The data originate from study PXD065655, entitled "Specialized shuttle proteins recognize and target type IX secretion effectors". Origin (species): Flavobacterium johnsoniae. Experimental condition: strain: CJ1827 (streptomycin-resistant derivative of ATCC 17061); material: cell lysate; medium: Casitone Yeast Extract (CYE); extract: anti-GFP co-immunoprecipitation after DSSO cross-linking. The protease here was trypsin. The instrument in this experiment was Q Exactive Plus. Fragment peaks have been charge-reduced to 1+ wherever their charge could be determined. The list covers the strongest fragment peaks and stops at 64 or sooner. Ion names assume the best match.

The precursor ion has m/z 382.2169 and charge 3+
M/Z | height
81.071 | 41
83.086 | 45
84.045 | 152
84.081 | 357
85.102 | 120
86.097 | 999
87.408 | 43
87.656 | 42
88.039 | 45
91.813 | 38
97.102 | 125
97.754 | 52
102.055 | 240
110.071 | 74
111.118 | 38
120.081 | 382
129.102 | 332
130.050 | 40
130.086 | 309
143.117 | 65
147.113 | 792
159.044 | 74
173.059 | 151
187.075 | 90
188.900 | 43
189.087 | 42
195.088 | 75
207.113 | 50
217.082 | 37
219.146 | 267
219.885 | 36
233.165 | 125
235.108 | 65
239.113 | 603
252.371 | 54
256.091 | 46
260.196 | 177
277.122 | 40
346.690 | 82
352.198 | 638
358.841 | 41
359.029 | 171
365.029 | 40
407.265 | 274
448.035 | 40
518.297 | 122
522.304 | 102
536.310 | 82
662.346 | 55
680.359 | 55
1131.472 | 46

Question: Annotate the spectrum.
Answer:
84.05 imm. E-H2O
84.08 imm. K-NH3
86.10 imm. L/I
102.06 imm. E
110.07 imm. H
120.08 imm. F
129.10 y1-H2O
130.09 y1-NH3
147.11 y1
189.09 SE-CO internal
217.08 SE internal
239.11 b2
260.20 y2
352.20 b3
407.27 y3
518.30 y4-H2O
522.30 b5
536.31 y4
662.35 y6-H2O
680.36 y6

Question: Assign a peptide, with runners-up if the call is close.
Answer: THILGSEFLK
Est. probability: 0.99

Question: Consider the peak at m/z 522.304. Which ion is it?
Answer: You are looking at b5 at m/z 522.304, which corresponds to the first 5 residues (THILG), charge 1+.

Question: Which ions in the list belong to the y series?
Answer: y1, y2, y3, y4 and y6.

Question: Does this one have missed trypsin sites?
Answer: Count: 0.